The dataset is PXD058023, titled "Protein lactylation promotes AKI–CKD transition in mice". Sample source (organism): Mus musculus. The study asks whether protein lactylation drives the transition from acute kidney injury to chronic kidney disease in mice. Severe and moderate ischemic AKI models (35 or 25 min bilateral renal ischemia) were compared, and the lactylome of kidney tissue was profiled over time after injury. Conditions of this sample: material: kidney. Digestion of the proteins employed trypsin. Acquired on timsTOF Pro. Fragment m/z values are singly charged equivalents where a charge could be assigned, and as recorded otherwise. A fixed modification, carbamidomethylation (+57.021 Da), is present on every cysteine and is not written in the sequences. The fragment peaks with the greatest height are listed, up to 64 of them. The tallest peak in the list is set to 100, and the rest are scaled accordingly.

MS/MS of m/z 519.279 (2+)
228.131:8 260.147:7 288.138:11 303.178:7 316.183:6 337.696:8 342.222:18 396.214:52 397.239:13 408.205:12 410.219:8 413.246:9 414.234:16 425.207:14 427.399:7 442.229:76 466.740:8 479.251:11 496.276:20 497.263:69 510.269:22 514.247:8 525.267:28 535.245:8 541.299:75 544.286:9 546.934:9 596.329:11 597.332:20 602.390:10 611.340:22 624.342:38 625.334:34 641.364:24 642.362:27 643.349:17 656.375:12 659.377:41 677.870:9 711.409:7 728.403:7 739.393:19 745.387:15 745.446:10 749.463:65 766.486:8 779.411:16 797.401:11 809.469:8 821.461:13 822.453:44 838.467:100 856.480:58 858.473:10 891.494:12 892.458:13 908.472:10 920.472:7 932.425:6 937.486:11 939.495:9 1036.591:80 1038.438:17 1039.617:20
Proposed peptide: VQDVVTK(+86.04)Y (prob. 90%)
Share of listed intensity explained: 40%; Cleavages seen: 5 of 7; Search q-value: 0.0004; Protein match: Heat shock protein 75 kDa, mitochondrial (Trap1, Q9CQN1); Organism: Mus musculus; Peptide ends: one end was not made by the enzyme; Order not shown by the fragments: V1-Q2, D3-V4
Interpreted peaks:
b7-H2O	838.467
b4	442.229
b5	541.299
y3	497.263
b7	856.480
y2	396.214
b6-H2O	624.342
prec-H2O++	510.269
a4	414.234
b4-NH3	425.207
y4	596.329
y3-H2O	479.251
b2	228.131
y7-H2O	920.472